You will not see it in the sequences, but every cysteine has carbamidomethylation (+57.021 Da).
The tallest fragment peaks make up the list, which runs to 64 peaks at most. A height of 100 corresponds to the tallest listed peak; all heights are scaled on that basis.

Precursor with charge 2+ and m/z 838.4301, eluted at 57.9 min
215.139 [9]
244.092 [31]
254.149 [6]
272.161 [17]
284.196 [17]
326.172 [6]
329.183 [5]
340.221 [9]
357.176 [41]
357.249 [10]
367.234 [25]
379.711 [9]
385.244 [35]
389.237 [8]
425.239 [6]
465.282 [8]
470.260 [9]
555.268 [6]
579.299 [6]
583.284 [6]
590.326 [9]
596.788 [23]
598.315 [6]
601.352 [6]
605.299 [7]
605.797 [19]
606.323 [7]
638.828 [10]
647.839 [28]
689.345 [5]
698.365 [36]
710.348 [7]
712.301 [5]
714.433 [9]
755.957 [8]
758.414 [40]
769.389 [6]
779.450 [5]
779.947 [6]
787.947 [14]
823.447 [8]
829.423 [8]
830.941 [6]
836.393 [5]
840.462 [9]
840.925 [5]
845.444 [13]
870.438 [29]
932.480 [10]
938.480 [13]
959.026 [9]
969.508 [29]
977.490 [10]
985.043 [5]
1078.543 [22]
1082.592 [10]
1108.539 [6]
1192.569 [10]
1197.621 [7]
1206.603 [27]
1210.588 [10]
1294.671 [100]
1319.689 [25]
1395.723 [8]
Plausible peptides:
#1 NEILQTDWTSVIEK (0.90)
PTMs: none
Formula: C74H118N18O26
Precursor mass error: -0.5 ppm
Explained intensity: 22%
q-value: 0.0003
Observed mass: 1674.846 Da
Residues the ladder does not order: N1-E2, D7-V11, I12-K14
Fragment ions: {"b2": 244.09, "a3": 329.18, "b3": 357.18, "y3": 389.24, "b4": 470.26, "b5": 598.32, "prec-H2O++": 829.42, "y7-NH3": 845.44, "y8": 977.49, "y9": 1078.54, "y10": 1206.60, "y11": 1319.69}

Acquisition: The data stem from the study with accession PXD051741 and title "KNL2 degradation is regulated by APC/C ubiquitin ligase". The sample is from Arabidopsis thaliana. Peptides were produced with trypsin as the protease. Tandem mass spectra were obtained on maXis.